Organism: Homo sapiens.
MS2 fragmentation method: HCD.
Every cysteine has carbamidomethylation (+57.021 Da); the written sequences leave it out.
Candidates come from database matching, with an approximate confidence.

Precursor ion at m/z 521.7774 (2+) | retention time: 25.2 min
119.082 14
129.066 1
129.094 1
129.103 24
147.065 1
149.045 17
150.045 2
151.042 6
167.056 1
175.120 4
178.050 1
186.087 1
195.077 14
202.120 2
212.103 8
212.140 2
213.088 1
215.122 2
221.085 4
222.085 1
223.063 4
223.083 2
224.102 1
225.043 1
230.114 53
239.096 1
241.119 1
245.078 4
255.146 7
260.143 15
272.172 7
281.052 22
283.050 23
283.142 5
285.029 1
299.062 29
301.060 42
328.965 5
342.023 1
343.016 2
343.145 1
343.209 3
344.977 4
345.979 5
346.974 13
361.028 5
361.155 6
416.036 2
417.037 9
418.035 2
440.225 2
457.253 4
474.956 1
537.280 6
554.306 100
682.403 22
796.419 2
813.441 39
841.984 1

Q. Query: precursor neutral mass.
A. Using (m/z − 1.00728) × 2, the mass is 1041.540 Da.

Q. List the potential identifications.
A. TQMKPNAPR
P(correct): 99%

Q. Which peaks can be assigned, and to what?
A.
175.120 → y(1)
186.087 → int. NA
202.120 → a(2)
212.103 → b(2)-H2O
213.088 → b(2)-NH3
230.114 → b(2)
255.146 → y(2)-NH3
260.143 → int. MK
272.172 → y(2)
283.142 → int. PNA
343.145 → b(3)-H2O
343.209 → y(3)
361.155 → b(3)
440.225 → y(4)-NH3
457.253 → y(4)
537.280 → y(5)-NH3
554.306 → y(5)
682.403 → y(6)
796.419 → y(7)-NH3
813.441 → y(7)